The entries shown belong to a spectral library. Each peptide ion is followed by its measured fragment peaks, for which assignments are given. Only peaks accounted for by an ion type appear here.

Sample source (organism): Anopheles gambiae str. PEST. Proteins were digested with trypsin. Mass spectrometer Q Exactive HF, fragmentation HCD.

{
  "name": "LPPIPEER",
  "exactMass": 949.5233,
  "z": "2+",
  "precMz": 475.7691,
  "ions": [[70.066, 100, "imm P"], [84.045, 1, "imm E-H2O"], [86.097, 44, "imm L/I"], [175.119, 13, "y1"], [183.149, 58, "a2"], [195.113, 2, "internal-PP"], [211.145, 26, "b2"], [304.162, 17, "y2"], [308.199, 7, "b3"], [356.144, 1, "internal-PEE"], [370.704, 2, "y6^2"], [419.226, 25, "y7^2"], [513.229, 10, "y4-NH3"], [530.259, 39, "y4"], [534.292, 2, "internal-PPIPE"], [643.340, 6, "y5"], [723.357, 2, "y6-NH3"], [740.394, 92, "y6"], [837.445, 2, "y7"]]
}
ID confidence: almost certain